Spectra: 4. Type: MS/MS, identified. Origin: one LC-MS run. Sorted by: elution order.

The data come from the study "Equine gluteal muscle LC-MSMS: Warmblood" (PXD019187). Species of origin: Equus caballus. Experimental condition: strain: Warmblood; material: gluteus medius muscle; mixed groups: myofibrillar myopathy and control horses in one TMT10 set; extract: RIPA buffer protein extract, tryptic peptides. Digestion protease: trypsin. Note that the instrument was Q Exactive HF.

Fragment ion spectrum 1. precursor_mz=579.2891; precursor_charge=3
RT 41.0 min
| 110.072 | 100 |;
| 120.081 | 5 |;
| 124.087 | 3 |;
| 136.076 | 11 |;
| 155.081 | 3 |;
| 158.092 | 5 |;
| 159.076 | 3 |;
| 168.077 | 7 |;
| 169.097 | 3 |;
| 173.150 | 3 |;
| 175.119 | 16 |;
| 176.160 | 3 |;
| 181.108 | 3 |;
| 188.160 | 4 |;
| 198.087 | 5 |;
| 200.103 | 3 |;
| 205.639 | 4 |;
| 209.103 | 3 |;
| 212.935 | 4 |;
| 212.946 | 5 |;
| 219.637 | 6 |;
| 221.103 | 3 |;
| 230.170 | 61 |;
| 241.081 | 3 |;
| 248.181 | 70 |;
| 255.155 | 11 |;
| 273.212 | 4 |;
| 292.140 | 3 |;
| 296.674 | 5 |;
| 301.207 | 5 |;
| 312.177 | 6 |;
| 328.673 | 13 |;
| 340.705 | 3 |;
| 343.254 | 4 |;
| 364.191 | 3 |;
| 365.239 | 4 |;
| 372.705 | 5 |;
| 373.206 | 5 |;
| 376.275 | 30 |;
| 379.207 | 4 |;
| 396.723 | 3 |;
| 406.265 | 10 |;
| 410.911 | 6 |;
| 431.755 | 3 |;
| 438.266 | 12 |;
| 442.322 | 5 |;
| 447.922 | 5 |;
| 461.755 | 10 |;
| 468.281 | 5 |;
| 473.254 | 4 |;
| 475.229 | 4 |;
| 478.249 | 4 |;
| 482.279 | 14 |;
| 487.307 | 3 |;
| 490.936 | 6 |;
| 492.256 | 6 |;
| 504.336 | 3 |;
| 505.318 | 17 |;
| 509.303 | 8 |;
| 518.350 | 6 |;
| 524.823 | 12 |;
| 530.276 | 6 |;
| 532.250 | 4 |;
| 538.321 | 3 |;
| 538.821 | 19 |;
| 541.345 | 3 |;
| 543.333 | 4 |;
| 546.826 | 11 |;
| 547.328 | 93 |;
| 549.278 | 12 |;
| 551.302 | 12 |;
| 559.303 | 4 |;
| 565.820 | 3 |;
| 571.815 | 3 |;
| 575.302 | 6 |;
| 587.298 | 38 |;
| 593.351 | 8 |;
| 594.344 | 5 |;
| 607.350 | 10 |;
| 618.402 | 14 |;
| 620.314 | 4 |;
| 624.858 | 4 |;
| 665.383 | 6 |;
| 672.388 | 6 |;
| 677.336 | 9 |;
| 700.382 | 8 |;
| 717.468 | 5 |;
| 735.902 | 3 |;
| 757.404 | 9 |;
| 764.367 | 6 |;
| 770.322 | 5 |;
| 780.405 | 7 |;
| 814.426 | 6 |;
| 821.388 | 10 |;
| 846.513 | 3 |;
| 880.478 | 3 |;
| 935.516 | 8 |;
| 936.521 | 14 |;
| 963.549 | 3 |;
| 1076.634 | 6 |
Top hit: (+229.16)-DGAGGLGGTGSGAGPGYR, 0.99
Share of listed intensity explained: 24% | Precursor neutral mass: 1734.845 Da
Interpreted peaks:
230.170 → cleaved tag
587.298 → b5
175.119 → y1
549.278 → y5
136.076 → imm(Y)
821.388 → y9
677.336 → y7
757.404 → b7
700.382 → b6
672.388 → a6
814.426 → b8
492.256 → y4
530.276 → b4
764.367 → y8
158.092 → y1-NH3
473.254 → b3
620.314 → y6
532.250 → y5-NH3
475.229 → y4-NH3
559.303 → a5

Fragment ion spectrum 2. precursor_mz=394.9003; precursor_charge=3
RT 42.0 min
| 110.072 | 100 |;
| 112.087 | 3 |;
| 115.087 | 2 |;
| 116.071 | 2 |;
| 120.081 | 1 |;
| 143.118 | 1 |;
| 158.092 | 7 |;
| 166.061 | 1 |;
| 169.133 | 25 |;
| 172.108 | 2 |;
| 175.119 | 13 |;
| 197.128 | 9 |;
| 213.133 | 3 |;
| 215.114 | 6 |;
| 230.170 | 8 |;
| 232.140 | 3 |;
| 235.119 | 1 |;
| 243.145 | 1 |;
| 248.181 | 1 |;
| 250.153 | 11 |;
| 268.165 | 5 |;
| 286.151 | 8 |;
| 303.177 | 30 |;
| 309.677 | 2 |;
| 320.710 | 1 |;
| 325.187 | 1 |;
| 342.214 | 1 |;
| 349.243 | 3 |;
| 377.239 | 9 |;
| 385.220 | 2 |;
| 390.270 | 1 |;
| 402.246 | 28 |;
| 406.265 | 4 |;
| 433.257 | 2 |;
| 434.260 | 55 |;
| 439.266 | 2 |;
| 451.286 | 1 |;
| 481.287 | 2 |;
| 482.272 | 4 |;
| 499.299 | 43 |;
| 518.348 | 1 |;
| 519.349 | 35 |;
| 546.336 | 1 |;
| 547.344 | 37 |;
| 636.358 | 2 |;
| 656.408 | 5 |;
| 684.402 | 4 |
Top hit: (+229.16)-FGIHPVAGR, 0.99
Share of listed intensity explained: 94% | Precursor neutral mass: 1181.679 Da
Interpreted peaks:
110.072 → imm(H)
434.260 → b2
499.299 → y5
547.344 → b3
519.349 → a3
303.177 → y3
402.246 → y4
169.133 → int. PV-CO
175.119 → y1
250.153 → y5++
377.239 → b1
197.128 → int. PV
230.170 → cleaved tag
286.151 → y3-NH3
158.092 → y1-NH3
215.114 → y2-NH3
656.408 → a4
268.165 → int. PVA
406.265 → a2
684.402 → b4
482.272 → y5-NH3
232.140 → y2
349.243 → a1
112.087 → imm(R-NH3)
636.358 → y6
385.220 → y4-NH3
120.081 → imm(F)
235.119 → int. HP
325.187 → int. PVAG

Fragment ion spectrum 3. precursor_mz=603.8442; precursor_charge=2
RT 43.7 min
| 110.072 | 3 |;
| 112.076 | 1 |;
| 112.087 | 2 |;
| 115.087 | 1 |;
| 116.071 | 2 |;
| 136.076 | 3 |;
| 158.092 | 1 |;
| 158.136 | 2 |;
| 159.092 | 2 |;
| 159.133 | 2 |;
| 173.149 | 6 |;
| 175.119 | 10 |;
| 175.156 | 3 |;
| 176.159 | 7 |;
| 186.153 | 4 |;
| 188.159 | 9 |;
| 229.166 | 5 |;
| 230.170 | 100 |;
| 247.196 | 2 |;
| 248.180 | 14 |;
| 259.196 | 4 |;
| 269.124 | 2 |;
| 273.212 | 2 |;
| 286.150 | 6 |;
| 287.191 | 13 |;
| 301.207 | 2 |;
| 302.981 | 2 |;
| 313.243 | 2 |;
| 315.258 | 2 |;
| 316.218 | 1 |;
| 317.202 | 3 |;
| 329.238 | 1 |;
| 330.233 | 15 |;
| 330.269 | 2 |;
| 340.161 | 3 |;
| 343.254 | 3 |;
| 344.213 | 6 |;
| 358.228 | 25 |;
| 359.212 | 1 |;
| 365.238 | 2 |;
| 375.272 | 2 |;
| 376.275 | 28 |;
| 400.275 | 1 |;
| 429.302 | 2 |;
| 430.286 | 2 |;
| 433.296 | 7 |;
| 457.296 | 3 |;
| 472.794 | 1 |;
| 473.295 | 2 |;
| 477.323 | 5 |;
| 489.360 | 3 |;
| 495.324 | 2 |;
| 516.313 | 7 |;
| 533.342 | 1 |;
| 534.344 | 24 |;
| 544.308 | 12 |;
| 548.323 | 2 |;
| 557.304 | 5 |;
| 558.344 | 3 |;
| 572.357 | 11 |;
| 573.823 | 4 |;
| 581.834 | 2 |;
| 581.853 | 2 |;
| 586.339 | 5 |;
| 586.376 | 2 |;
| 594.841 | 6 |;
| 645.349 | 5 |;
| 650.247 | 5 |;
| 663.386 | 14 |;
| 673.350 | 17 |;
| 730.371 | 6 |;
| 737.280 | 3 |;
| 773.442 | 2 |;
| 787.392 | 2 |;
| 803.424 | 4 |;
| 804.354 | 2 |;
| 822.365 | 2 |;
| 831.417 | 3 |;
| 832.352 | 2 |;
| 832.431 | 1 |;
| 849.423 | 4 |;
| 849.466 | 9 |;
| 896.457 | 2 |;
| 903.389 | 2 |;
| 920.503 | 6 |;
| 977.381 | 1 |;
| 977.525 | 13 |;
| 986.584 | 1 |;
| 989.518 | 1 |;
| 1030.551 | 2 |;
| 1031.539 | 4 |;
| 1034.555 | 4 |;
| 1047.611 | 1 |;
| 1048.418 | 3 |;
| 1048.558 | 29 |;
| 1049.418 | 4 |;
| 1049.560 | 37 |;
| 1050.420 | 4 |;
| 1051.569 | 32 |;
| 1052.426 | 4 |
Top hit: (+229.16)-GAWEGTK(+229.16), 0.99
Share of listed intensity explained: 46% | Precursor neutral mass: 1205.674 Da
Interpreted peaks:
230.170 → cleaved tag
376.275 → y1
358.228 → b2
534.344 → y3
673.350 → b4
330.233 → a2
663.386 → y4
287.191 → b1
544.308 → b3
849.466 → y5
516.313 → a3
920.503 → y6
730.371 → b5
594.841 → p-H2O++
477.323 → y2
259.196 → a1
803.424 → a6
831.417 → b6
159.092 → imm(W)
832.431 → y5-NH3

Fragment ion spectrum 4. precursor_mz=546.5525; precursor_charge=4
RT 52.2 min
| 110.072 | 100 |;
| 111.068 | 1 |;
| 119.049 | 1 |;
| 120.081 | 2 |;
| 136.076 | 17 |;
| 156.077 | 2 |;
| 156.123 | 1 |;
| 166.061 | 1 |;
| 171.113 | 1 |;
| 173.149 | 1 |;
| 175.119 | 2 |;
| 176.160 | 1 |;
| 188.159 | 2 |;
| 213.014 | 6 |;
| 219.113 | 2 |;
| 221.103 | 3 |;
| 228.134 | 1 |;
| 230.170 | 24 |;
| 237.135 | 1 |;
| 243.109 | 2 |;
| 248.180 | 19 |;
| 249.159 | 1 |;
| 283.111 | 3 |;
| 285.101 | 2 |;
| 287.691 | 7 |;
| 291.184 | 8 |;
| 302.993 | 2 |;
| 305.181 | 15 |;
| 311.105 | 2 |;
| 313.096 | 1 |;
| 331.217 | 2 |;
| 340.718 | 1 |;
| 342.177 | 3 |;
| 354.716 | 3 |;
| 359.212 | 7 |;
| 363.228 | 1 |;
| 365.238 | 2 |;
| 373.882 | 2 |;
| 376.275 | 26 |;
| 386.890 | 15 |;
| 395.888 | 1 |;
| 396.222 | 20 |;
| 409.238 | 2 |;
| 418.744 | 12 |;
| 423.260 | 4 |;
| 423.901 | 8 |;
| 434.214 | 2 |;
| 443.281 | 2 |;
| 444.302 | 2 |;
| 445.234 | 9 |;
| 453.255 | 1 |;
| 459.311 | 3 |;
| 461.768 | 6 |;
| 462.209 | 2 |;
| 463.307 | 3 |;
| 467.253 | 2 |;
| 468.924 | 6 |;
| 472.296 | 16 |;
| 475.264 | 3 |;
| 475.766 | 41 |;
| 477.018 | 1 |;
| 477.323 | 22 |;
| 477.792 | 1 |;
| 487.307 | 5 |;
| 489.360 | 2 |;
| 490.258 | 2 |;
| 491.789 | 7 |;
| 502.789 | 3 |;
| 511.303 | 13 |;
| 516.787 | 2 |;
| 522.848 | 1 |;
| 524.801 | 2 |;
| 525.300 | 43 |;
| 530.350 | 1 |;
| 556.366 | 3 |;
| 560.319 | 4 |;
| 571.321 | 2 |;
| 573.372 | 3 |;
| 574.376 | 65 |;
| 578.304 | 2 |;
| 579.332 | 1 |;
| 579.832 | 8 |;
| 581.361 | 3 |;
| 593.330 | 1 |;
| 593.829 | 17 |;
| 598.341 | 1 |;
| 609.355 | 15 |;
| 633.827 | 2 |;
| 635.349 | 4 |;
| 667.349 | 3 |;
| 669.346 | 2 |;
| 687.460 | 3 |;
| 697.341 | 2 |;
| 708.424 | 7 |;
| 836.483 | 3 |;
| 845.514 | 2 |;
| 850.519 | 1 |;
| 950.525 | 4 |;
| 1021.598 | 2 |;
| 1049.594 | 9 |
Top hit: (+229.16)-ELHVQNVHM(+15.99)YLPTK(+229.16), 0.99
Share of listed intensity explained: 73% | Precursor neutral mass: 2182.181 Da
Interpreted peaks:
110.072 → imm(H)
574.376 → y3
525.300 → b7++
475.766 → b6++
376.275 → y1
230.170 → cleaved tag
477.323 → y2
396.222 → b8+++
136.076 → imm(Y)
593.829 → b8++
472.296 → b2
609.355 → b3
305.181 → b3++
418.744 → b5++
1049.594 → b7
445.234 → b9+++
708.424 → b4
287.691 → y3++
359.212 → b1
950.525 → b6
342.177 → int. VQN
687.460 → y4
283.111 → int. M(+15.99)Y-CO
581.361 → a3
354.716 → b4++
667.349 → b9++
836.483 → b5
556.366 → y3-H2O
459.311 → y2-H2O
444.302 → a2
467.253 → b6-NH3++
243.109 → int. QN
311.105 → int. M(+15.99)Y
516.787 → b7-NH3++
331.217 → a1
1021.598 → a7
285.101 → int. HM(+15.99)
228.134 → int. VQ
237.135 → int. HV
850.519 → y5